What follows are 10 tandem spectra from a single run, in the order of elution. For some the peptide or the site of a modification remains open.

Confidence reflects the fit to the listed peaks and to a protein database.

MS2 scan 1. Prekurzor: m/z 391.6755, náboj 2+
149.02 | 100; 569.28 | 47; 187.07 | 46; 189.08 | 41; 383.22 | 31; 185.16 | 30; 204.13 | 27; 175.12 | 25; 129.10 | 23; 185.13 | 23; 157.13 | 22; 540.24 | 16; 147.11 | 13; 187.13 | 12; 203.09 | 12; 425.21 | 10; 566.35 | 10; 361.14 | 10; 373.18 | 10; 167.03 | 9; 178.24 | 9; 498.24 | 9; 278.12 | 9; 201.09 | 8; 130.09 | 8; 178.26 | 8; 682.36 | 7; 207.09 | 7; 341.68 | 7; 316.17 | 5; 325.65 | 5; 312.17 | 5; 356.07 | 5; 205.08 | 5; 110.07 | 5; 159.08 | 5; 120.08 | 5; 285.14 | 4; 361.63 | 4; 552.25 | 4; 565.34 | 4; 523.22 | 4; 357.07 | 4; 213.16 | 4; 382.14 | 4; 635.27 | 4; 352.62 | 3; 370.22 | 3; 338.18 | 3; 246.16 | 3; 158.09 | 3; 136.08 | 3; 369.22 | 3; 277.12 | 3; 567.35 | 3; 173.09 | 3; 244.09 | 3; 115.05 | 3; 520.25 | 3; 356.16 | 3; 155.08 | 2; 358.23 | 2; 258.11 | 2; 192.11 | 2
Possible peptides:
#1 GGQDSYR - very likely, 90%
Matched intensity: 10%
Organism: Moorella thermoacetica
Assignments: [(115.05, "b_2"), (136.08, "imm Y"), (158.09, "y_1-NH3"), (175.12, "y_1"), (325.65, "y_5-H2O^2"), (338.18, "y_2"), (425.21, "y_3"), (523.22, "y_4-NH3"), (540.24, "y_4")]
Likely also present: VIADHAR, 2+, precursor 391.22. Ions: b_2 213.16, y_2 246.16, y_3 383.22, y_4 498.24, y_5 569.28, y_6 682.36

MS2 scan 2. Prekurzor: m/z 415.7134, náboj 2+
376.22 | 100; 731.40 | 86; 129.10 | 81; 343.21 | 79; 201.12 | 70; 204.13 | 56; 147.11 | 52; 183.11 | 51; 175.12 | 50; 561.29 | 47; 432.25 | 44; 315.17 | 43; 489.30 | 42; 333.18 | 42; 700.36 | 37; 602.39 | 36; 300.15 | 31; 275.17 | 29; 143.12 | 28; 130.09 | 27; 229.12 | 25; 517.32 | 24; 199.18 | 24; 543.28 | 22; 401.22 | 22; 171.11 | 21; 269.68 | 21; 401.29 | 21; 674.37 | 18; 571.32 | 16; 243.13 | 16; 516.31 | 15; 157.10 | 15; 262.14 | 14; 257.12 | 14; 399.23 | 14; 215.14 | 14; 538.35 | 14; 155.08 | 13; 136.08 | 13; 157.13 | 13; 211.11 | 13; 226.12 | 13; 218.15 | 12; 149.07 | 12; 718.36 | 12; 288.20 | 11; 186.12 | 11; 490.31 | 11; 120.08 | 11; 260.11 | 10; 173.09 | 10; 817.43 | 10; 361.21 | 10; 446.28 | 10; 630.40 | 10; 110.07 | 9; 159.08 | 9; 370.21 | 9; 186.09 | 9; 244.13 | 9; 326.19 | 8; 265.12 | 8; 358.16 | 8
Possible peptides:
#1 MQLDPAR - likely, 75%
#2 something unlisted - long shot, 25%
Assignments: [(175.12, "y_1"), (260.11, "b_2"), (326.19, "y_3-NH3"), (343.21, "y_3"), (571.32, "y_5")]
Likely also present: EVLITGAK, 2+, precursor 415.75. Ions: y_1 147.11, y_2 218.15, b_2 229.12, y_3 275.17, y_4 376.22, y_5 489.30, y_6 602.39

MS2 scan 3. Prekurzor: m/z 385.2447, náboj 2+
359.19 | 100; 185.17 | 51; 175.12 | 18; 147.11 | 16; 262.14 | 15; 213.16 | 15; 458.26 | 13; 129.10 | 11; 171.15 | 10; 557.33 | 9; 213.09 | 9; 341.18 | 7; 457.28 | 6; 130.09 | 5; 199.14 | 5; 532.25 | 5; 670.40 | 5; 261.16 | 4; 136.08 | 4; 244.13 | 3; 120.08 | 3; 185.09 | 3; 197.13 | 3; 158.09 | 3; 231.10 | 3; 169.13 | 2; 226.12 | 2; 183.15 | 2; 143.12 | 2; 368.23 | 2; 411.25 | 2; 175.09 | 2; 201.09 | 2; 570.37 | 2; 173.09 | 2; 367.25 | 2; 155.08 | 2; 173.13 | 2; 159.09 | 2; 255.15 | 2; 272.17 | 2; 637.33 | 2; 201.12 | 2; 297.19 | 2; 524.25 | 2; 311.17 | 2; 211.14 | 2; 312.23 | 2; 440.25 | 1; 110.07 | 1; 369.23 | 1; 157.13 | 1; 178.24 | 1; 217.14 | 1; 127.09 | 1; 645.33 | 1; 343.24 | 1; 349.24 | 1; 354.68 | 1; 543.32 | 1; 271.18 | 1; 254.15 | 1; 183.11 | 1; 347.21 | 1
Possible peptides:
#1 VIVVPDK - near certain, 99%
Matched intensity: 72%
Assignments: [(129.10, "y_1-H2O"), (130.09, "y_1-NH3"), (147.11, "y_1"), (169.13, "int(VP-CO)"), (171.15, "int(VV-CO)"), (185.09, "int(PD-CO)"), (185.17, "a_2"), (197.13, "int(VP)"), (199.14, "int(VV)"), (213.09, "int(PD)"), (213.16, "b_2"), (244.13, "y_2-H2O"), (262.14, "y_2"), (312.23, "b_3"), (341.18, "y_3-H2O"), (359.19, "y_3"), (440.25, "y_4-H2O"), (458.26, "y_4"), (557.33, "y_5")]

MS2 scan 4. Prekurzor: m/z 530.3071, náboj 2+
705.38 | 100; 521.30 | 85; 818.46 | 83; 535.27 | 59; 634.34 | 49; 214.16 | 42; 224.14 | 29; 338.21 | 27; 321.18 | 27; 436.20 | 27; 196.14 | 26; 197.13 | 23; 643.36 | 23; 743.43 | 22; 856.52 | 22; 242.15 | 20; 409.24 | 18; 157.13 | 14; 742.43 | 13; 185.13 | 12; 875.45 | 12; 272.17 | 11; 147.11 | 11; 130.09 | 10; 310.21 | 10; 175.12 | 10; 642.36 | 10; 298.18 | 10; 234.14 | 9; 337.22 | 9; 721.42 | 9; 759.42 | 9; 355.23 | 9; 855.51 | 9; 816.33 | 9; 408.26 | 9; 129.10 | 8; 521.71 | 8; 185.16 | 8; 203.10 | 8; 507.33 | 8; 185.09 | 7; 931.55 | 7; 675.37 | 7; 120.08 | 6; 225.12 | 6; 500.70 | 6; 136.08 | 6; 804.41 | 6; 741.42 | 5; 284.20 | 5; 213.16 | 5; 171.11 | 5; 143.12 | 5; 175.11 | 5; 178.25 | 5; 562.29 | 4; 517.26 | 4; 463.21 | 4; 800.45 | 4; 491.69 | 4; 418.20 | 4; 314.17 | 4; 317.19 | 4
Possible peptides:
#1 QLIAVVDSSK - near certain, 99%
Matched intensity: 67%
Assignments: [(129.10, "y_1-H2O"), (130.09, "y_1-NH3"), (143.12, "int(AV-CO)"), (147.11, "y_1"), (171.11, "int(AV)"), (214.16, "a_2"), (224.14, "b_2-H2O"), (225.12, "b_2-NH3"), (234.14, "y_2"), (242.15, "b_2"), (284.20, "int(IAV)"), (314.17, "int(VVD)"), (321.18, "y_3"), (337.22, "b_3-H2O"), (338.21, "b_3-NH3"), (355.23, "b_3"), (408.26, "b_4-H2O"), (409.24, "b_4-NH3"), (418.20, "y_4-H2O"), (436.20, "y_4"), (507.33, "b_5-H2O"), (517.26, "y_5-H2O"), (521.30, "precursor-H2O^2"), (535.27, "y_5"), (634.34, "y_6"), (705.38, "y_7"), (721.42, "b_7-H2O"), (800.45, "y_8-H2O"), (818.46, "y_8"), (931.55, "y_9")]
Likely also present: ALAELVNDSK, 2+, precursor 530.29. Ions: b_2 185.13, y_4 463.21, y_5 562.29, y_6 675.37, y_7 804.41, y_8 875.45

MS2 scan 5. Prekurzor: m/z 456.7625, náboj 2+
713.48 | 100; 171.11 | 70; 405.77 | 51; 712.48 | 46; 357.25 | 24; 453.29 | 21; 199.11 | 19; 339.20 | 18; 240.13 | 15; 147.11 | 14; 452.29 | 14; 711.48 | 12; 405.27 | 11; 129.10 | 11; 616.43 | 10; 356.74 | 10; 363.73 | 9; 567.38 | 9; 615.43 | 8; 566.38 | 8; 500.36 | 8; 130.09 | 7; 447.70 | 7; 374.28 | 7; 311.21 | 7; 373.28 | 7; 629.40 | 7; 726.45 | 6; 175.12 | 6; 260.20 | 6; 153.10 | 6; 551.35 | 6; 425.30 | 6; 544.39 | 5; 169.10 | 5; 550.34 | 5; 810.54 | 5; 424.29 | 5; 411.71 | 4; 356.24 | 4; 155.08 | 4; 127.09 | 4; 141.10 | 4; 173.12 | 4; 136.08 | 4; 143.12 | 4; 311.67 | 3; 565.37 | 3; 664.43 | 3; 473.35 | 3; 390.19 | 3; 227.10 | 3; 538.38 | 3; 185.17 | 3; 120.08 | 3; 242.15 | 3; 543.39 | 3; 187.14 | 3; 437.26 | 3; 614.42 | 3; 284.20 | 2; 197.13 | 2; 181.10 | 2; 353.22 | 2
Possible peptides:
#1 ADPELVIR - very likely, 90%
Matched intensity: 5%
Assignments: [(175.12, "y_1"), (363.73, "y_6^2"), (500.36, "y_4"), (629.40, "y_5"), (726.45, "y_6")]
Likely also present: TPPAAVLLK, 2+, precursor 455.29. Ions: y_1 147.11, b_2 199.11, y_2 260.20, y_3 373.28, y_5 543.39, y_6 614.42, y_7 711.48

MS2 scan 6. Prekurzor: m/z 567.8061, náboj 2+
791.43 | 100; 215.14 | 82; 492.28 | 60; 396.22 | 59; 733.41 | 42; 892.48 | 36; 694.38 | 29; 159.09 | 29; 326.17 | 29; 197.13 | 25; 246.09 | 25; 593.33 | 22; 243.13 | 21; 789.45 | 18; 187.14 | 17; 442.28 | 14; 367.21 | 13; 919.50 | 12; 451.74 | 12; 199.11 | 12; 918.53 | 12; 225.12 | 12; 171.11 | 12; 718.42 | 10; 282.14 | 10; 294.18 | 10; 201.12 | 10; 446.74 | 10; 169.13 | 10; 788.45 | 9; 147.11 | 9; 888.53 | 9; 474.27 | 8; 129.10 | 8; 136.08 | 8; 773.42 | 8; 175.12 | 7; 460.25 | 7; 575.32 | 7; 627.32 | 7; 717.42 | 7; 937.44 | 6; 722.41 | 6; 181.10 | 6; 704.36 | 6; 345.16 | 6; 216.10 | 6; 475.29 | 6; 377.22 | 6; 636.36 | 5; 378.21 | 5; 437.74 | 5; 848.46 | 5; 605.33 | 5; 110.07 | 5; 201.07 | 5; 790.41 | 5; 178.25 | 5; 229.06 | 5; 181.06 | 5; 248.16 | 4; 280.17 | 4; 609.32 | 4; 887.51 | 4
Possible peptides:
#1 EITPTTPTFK - near certain, 99%
Matched intensity: 57%
Organism: Moorella thermoacetica
Assignments: [(129.10, "y_1-H2O"), (147.11, "y_1"), (171.11, "int(TP-CO)"), (181.10, "int(TP-H2O)"), (199.11, "int(TP)"), (215.14, "a_2"), (225.12, "b_2-H2O"), (243.13, "b_2"), (294.18, "y_2"), (326.17, "b_3-H2O"), (377.22, "y_3-H2O"), (396.22, "y_7^2"), (437.74, "y_8-H2O^2"), (446.74, "y_8^2"), (474.27, "y_4-H2O"), (492.28, "y_4"), (575.32, "y_5-H2O"), (593.33, "y_5"), (694.38, "y_6"), (773.42, "y_7-H2O"), (791.43, "y_7"), (892.48, "y_8")]
Likely also present: MNVALEVQTK, 2+, precursor 566.81. Ions: b_2 246.09, y_2 248.16, b_3 345.16, y_4 475.29, y_6 717.42, y_7 788.45

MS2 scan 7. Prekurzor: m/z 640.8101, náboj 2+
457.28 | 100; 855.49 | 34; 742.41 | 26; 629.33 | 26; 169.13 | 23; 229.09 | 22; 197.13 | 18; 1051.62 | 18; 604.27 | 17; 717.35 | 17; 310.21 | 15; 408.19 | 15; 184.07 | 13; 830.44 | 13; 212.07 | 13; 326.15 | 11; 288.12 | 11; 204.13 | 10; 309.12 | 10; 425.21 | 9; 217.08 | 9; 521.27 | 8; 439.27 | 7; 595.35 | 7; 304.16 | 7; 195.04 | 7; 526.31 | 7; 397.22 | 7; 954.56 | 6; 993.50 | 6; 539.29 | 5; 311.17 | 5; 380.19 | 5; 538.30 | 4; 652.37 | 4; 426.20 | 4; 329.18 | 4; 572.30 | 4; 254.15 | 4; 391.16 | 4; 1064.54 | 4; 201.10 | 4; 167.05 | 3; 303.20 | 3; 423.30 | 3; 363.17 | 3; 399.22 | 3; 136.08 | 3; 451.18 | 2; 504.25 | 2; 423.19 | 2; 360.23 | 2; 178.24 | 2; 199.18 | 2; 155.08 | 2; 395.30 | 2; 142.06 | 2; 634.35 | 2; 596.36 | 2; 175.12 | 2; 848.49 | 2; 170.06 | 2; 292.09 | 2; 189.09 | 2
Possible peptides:
#1 TDAYLLGQDER - near certain, 99%
Matched intensity: 16%
Assignments: [(136.08, "imm Y"), (175.12, "y_1"), (189.09, "a_2"), (217.08, "b_2"), (288.12, "b_3"), (304.16, "y_2"), (423.19, "a_4"), (451.18, "b_4"), (604.27, "y_5"), (717.35, "y_6"), (830.44, "y_7"), (993.50, "y_8"), (1064.54, "y_9")]
Likely also present: NNPVLIGDPGVGK, 2+, precursor 640.35. Ions: y_2 204.13, b_2 229.09, y_3 303.20, b_3 326.15, y_4 360.23, b_4 425.21, y_5 457.28, b_5 538.30, y_6 572.30, y_7 629.33, y_8 742.41, y_9 855.49, y_10 954.56, y_11 1051.62

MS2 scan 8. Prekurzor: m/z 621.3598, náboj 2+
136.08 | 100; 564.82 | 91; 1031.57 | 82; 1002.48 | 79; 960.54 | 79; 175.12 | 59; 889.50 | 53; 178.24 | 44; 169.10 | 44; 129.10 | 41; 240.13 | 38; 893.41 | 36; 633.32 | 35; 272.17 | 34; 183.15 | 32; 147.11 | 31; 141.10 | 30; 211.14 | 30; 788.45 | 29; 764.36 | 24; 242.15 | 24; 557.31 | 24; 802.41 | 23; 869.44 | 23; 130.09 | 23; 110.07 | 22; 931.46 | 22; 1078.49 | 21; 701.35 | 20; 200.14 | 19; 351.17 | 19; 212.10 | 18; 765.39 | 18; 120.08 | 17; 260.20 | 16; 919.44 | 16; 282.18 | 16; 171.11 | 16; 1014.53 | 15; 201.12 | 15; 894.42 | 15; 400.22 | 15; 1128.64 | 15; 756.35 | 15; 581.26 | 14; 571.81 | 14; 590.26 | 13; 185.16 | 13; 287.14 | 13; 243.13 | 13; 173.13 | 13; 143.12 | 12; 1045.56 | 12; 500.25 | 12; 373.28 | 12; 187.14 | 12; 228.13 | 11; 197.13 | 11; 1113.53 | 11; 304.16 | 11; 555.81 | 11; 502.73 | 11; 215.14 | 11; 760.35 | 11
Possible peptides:
#1 LPAATSQAELLK - near certain, 99%
Matched intensity: 38%
Organism: Moorella thermoacetica
Assignments: [(129.10, "y_1-H2O"), (130.09, "y_1-NH3"), (147.11, "y_1"), (183.15, "a_2"), (211.14, "b_2"), (240.13, "int(PAA)"), (260.20, "y_2"), (282.18, "b_3"), (287.14, "int(SQA)"), (373.28, "y_3"), (555.81, "y_11-H2O^2"), (564.82, "y_11^2"), (788.45, "y_7"), (869.44, "b_9"), (889.50, "y_8"), (960.54, "y_9"), (1031.57, "y_10"), (1128.64, "y_11")]
Likely also present: YGQEMSIEER, 2+, precursor 621.28. Ions: y_1 175.12, y_2 304.16, y_5 633.32, y_6 764.36, y_7 893.41, y_9 1078.49

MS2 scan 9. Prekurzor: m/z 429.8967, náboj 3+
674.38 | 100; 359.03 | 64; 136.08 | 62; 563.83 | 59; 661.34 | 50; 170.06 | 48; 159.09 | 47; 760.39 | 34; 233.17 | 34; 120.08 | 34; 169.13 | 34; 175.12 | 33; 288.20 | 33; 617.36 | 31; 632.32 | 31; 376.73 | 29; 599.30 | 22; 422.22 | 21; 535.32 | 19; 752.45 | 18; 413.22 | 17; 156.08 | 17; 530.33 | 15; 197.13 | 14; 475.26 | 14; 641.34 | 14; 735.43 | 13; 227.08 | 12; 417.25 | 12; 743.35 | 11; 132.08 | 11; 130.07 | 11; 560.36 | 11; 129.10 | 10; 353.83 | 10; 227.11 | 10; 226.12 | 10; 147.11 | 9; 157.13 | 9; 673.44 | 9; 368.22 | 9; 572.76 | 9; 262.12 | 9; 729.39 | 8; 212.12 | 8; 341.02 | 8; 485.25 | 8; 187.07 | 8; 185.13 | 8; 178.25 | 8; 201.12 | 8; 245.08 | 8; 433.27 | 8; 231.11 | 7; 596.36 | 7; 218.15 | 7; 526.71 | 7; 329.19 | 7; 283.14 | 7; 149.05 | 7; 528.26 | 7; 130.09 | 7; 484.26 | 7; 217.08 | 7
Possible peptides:
#1 EFLASVSHELR - very likely, 90%
Matched intensity: 10%
Assignments: [(120.08, "imm F"), (175.12, "y_1"), (288.20, "y_2"), (417.25, "y_3"), (641.34, "y_5")]

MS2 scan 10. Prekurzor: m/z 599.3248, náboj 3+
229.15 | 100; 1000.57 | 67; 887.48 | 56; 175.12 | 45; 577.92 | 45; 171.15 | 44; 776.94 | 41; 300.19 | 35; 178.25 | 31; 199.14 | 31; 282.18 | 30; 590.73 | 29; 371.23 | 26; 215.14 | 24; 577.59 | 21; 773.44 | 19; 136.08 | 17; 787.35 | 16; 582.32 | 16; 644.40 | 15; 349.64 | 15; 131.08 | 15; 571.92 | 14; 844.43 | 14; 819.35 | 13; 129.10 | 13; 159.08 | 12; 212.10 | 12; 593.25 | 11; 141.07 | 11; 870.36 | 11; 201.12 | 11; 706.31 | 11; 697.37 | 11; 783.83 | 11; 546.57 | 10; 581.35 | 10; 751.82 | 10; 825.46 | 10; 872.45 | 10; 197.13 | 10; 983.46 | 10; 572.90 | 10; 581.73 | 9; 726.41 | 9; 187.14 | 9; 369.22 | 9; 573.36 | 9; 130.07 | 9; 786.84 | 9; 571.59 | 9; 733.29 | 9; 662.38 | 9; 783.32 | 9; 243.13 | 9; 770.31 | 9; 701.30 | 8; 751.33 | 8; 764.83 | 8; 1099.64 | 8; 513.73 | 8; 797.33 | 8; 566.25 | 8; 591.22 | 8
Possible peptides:
#1 GWTQIRPIPTYNPPR - very likely, 90%
Matched intensity: 13%
Organism: Moorella thermoacetica
Assignments: [(136.08, "imm Y"), (175.12, "y_1"), (369.22, "y_3"), (662.38, "y_11^2"), (726.41, "y_12^2"), (776.94, "y_13^2"), (844.43, "y_7")]
Likely also present: VVINEAIELAK, 2+, precursor 599.85. Ions: b_2 199.14, y_5 573.36, y_6 644.40, y_7 773.44, y_8 887.48, y_9 1000.57, y_10 1099.64

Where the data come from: Biological source: Moorella thermoacetica ATCC 39073. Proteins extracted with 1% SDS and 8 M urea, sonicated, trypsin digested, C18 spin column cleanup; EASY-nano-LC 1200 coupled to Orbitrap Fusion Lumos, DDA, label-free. Sample conditions: strain: ATCC 39073. The protease used was trypsin. Mass spectrometer Orbitrap Fusion Lumos, fragmentation HCD.